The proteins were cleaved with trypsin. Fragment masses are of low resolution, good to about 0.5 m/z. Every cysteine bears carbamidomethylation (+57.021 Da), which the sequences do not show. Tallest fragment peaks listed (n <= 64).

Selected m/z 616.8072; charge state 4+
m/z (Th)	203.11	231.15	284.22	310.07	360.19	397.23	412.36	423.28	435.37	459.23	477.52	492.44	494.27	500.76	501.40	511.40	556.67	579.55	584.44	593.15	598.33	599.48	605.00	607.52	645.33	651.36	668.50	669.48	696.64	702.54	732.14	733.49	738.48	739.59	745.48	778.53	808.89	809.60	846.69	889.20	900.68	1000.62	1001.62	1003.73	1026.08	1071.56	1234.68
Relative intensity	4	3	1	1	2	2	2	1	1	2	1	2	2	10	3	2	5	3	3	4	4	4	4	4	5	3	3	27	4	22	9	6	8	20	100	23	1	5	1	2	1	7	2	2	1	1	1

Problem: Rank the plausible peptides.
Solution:
1. MVEVTQGAHANYYPGNSPLHLR[Label:13C(6)15N(4)], probability 95%

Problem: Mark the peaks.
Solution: 745.48 is b7; 669.48 is y18^3; 778.53 is y21^3; 702.54 is y19^3; 739.59 is y20-18^3; 500.76 is y9^2; 1000.62 is y9; 645.33 is y5; 203.11 is a2; 593.15 is y16^3; 651.36 is b12^2; 231.15 is b2; 889.20 is y16^2; 459.23 is b4; 1001.62 is y9 iso1

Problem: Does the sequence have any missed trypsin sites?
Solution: Zero.

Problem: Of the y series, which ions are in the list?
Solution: y5, y9, y16, y18, y19 and y21.

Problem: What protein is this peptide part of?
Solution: Coenzyme A disulfide reductase (cdr, A6QFI1), residues 350 to 371.